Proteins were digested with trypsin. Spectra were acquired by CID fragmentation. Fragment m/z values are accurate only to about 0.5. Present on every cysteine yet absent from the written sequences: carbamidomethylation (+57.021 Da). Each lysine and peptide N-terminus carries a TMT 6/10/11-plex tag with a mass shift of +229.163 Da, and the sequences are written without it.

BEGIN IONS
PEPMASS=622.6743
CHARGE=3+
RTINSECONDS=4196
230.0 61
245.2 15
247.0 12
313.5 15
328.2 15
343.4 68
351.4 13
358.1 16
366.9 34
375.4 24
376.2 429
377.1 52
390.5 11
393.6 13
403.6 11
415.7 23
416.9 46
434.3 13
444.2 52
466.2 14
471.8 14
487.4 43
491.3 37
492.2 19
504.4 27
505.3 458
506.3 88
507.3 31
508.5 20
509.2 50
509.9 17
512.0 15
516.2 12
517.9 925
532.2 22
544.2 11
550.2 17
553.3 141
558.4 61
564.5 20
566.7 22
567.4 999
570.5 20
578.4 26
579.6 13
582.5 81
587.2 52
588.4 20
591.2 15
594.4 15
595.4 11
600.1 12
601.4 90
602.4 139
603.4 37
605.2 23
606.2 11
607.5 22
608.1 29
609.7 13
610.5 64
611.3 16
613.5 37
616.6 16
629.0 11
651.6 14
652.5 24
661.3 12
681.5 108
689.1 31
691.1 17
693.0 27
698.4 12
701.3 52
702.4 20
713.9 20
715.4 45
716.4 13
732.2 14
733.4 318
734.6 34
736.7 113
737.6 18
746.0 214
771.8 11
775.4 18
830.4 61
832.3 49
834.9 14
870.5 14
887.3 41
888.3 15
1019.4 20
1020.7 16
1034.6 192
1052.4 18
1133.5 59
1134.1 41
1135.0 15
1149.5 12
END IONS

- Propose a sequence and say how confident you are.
  - LPFNEGM[+15.9949]VLDEK, 0.99

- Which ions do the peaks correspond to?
  y1 +K: 376.2
y2 +E: 505.3
y4 +LD: 733.4
b1 +L: 343.4
b3 +PF: 587.2
b4 +N: 701.3
b5 +E: 830.4
b6 +G: 887.3
b6^2: 444.2
b7 +M[+15.9949]: 1034.6
b7^2: 517.9
b8 +V: 1133.5
b8^2: 567.4
b10^2 +LD: 681.5
b11^2 +E: 746.0
y2-H2O: 487.4
y3-H2O: 602.4
y4-H2O: 715.4
b11-H2O^2: 736.7
y1 M+1: 377.1
y2 M+1: 506.3
b3 M+1: 588.4
y3-H2O M+1: 603.4
b4 M+1: 702.4
y4-H2O M+1: 716.4
y4 M+1: 734.6
b6 M+1: 888.3

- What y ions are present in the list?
  y1, y2 and y4.

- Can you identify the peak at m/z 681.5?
  m/z 681.5 represents b10^2, namely the first 10 residues (LPFNEGMVLD), charge 2+.

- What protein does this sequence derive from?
  ATP-binding cassette sub-family B member 10, mitochondrial (Abcb10, Q9JI39, Mus musculus), residues 440 to 451.

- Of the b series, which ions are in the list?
  b1, b3, b4, b5, b6, b7, b8, b10 and b11.